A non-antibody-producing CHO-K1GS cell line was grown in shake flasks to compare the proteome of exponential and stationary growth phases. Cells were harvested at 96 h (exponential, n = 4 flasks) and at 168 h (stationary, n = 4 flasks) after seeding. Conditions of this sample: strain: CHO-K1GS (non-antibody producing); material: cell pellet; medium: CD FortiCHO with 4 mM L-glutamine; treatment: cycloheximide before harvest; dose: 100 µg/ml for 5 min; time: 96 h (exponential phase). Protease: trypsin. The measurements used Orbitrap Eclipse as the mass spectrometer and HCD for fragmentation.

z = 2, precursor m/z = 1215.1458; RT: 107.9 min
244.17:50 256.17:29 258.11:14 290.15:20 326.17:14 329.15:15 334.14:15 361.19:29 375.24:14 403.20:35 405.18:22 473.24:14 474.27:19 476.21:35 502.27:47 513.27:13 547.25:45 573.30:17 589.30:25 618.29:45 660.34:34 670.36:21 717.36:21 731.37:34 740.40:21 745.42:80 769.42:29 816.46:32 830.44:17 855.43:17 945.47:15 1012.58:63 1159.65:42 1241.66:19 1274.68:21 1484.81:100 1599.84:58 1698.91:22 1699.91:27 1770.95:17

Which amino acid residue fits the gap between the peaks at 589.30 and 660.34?
The distance between the peaks is 71.04, which fits the residue mass of alanine (A), 71.04.

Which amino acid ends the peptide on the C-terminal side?
K (lysine).

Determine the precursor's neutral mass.
2428.277 Da = 2 × (m/z − 1.00728).

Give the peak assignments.
y2 244.17, b3 256.17, internal-ADA 258.11, internal-AAF 290.15, internal-DPI 326.17, internal-ADAA 329.15, internal-FAD 334.14, internal-AAFA 361.19, internal-APAY 403.20, internal-AFAD 405.18, internal-PIDF 473.24, b5 474.27, internal-PAYAV 502.27, b6 589.30, b7 660.34, b8 731.37, y7 745.42, y8 816.46, b9 830.44, b10 945.47, y10 1012.58, y11 1159.65, y12 1274.68, y14 1484.81, y15 1599.84, y16 1698.91, y16 iso1 1699.91

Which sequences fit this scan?
IAAFADAAVDPIDFPVAPAYAVPK 99%

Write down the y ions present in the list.
y2, y7, y8, y10, y11, y12, y14, y15 and y16.